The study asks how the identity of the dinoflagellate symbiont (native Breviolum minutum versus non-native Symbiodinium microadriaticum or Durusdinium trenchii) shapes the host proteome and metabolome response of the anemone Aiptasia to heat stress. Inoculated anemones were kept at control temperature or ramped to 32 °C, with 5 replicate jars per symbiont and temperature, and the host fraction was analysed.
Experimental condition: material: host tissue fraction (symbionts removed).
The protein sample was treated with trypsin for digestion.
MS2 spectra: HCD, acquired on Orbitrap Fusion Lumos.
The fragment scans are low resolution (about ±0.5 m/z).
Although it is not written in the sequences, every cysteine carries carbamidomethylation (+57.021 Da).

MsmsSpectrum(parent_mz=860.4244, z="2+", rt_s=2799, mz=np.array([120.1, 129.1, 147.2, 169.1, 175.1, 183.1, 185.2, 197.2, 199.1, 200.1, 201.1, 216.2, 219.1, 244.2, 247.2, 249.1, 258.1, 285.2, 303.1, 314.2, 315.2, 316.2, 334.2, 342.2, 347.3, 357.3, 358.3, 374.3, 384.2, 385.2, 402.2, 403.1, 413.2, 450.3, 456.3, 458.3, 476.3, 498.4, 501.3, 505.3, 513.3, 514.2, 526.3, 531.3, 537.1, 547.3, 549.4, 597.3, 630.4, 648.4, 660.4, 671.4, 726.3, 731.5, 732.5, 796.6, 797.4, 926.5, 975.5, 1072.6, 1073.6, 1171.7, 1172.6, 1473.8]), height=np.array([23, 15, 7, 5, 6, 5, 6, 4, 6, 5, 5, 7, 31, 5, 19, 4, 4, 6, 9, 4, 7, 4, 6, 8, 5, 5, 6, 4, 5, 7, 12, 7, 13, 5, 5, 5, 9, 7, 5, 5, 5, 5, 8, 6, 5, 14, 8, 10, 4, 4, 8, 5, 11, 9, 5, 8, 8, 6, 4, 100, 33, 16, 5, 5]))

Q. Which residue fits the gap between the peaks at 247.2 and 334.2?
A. Difference 87.0, in line with serine (S) (residue mass 87.0).

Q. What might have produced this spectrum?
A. FVSSQVPDEALAEAEK (0.99)

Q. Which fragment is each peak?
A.
y1-H2O 129.1
y1 147.2
a2 219.1
b2 247.2
y2-H2O 258.1
b3 334.2
y3 347.3
y4-H2O 458.3
y4 476.3
b5-H2O 531.3
y10^2+ 537.1
y5 547.3
b5 549.4
b6-H2O 630.4
b6 648.4
y6 660.4
y7 731.5
y7 isotope 732.5
y9 975.5
y10 1072.6
y10 isotope 1073.6
y11 1171.7
y11 isotope 1172.6
y14 1473.8

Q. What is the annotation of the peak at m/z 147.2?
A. m/z 147.2 is y1: the last residue (K), charge 1+.

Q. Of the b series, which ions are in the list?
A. b2, b3, b5 and b6.

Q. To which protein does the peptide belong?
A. Asparagine synthetase [glutamine-hydrolyzing] (A0A913Y1E9), residues 488 to 503.

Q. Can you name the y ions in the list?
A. y1, y3, y4, y5, y6, y7, y9, y10, y11 and y14.